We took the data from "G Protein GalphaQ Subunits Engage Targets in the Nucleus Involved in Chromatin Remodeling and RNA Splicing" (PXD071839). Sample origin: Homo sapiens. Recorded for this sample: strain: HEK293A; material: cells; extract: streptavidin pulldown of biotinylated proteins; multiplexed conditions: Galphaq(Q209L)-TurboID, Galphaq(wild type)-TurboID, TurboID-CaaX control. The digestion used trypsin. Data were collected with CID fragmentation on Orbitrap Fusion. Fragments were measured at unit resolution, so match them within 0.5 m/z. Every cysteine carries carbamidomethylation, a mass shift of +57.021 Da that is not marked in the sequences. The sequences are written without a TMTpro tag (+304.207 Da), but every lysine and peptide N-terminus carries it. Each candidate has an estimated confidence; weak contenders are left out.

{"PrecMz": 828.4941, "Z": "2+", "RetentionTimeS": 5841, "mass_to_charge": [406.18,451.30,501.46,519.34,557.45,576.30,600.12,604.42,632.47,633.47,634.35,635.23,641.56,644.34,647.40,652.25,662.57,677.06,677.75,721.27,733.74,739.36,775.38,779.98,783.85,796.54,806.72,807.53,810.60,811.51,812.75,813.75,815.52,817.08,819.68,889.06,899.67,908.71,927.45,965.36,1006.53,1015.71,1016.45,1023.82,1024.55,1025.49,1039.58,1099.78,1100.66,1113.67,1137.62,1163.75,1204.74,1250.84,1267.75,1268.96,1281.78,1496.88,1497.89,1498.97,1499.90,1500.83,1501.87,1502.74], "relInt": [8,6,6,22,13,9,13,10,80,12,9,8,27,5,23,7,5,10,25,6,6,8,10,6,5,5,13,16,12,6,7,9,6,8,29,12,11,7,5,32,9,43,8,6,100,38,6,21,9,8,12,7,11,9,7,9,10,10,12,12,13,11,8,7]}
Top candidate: TLLPSTSNSK
Certainty: almost certain
Close rivals: none
Elemental formula: C60[13C]14H128N14[15N]4O23 | Mass error: -0.9 ppm | Backbone bonds with an ion: 7 of 9 | Protein match: MAX gene-associated protein (MGA, Q8IWI9) | Order not fixed by the main ion series: S5-T6, N8-S9
Annotated peaks: b1 406.18 | y1 451.30 | b2-H2O 501.46 | b2 519.34 | a3 604.42 | b3 632.47 | b3+i 633.47 | y3 652.25 | y4-H2O 721.27 | y4 739.36 | p-H2O^2 819.68 | b6-H2O 899.67 | y6 927.45 | y7-H2O 1006.53 | y7 1024.55 | y7+i 1025.49 | y8 1137.62 | y9 1250.84